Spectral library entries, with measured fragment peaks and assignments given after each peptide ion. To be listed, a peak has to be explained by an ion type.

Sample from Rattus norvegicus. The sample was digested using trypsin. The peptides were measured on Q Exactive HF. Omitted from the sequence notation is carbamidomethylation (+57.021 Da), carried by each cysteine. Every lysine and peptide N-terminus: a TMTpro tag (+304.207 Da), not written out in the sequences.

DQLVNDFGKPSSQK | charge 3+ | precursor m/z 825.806
  305.214|113 cleaved tag
  420.241|160 b1
  451.320|112 y1
  548.300|110 b2
  579.378|33 y2
  633.389|47 a3
  637.400|27 internal FGK
  661.384|159 b3
  666.411|69 y3
  732.458|25 a4
  753.443|39 y4
  760.453|173 b4
  832.482|31 y5-H2O
  850.495|691 y5
  874.495|64 b5
  989.522|230 b6
  1136.591|63 b7
  1193.613|61 b8
  1282.797|39 y6
  1339.819|105 y7
  1486.889|177 y8
  1597.919|97 a9
  1601.917|49 y9
  1625.914|384 b9
  1715.957|100 y10
  1815.026|68 y11
  2025.092|36 b13
  2056.167|53 y13
  2475.402|1000 prec
Confidence in the match: 0.99

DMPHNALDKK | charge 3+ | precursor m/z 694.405
  110.071|60 imm. H
  305.215|74 cleaved tag
  420.242|282 b1
  451.320|104 y1
  523.288|41 a2
  551.282|237 b2
  757.398|39 a4
  785.393|135 b4
  883.622|191 y2
  899.436|167 b5
  970.474|139 b6
  998.650|102 y3
  1083.557|53 b7
  1111.734|74 y4
  1182.771|100 y5
  1198.584|191 b8
  1296.815|140 y6
  1433.873|66 y7
  1530.926|252 y8
  1630.891|30 b9
  1661.966|109 y9
  2081.200|1000 prec
Confidence in the match: 0.99

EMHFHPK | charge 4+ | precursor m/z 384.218
  110.071|1000 imm. H
  120.081|116 imm. F
  235.119|19 internal HP
  257.140|120 internal HF-CO
  285.134|161 internal HF
  305.214|158 cleaved tag
  323.858|22 y5^3
  343.219|21 y3^2
  406.262|63 a1
  416.175|25 internal MHF
  434.257|316 b1
  451.320|474 y1
  537.302|35 a2
  547.287|11 b2-H2O
  548.373|548 y2
  565.297|283 b2
  674.361|160 a3
  684.344|13 b3-H2O
  685.430|21 y3
  702.356|382 b3
  821.429|113 a4
  849.424|167 b4
  958.488|140 a5
  969.558|30 y5
  986.483|28 b5
  1100.601|12 y6
  1533.848|12 prec
Confidence in the match: 0.99

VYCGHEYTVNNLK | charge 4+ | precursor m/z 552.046
  110.071|296 imm. H
  136.076|439 imm. Y
  195.088|33 internal GH
  305.214|115 cleaved tag
  355.118|61 internal CGH
  451.320|1000 y1
  484.160|43 internal CGHE
  564.404|126 y2
  661.419|31 y3-NH3
  678.447|57 y3
  775.462|81 y4-NH3
  792.489|57 y4
  1213.560|91 b7
  1286.615|74 a8
  1296.600|193 b8-H2O
  1314.610|179 b8
  1385.682|36 a9
  1413.679|70 b9
  1527.721|160 b10
  1624.738|56 b11-NH3
  1641.763|128 b11
Confidence in the match: 0.99